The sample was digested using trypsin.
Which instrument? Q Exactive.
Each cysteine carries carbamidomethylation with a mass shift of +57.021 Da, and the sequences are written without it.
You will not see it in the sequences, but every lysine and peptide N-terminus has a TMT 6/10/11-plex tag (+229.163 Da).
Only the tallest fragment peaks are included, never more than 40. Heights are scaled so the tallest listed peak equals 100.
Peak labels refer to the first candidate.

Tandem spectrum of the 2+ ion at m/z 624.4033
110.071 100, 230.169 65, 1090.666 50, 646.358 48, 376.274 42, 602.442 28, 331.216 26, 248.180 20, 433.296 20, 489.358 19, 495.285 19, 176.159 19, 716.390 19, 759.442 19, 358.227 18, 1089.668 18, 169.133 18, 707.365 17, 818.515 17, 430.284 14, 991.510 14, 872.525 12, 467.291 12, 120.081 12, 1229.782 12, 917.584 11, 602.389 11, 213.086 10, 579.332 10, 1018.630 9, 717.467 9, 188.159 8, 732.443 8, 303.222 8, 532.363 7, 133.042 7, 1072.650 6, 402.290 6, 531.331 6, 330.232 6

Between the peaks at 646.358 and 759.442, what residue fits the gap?
The residue mass of leucine or isoleucine (L/I) is 113.084, which matches the gap of 113.084.

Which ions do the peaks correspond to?
  376.27 y1
  489.36 y2
  602.44 y3
  717.47 y4
  818.52 y5
  917.58 y6
  331.22 b1
  430.28 b2
  531.33 b3
  646.36 b4
  759.44 b5
  872.53 b6
  303.22 a1
  402.29 a2
  230.17 cleaved tag

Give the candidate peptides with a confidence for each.
TVTDIIK
P(correct): 0.99
Close rivals: none found

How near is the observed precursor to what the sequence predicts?
+1.5 ppm, based on a calculated m/z of 624.4024.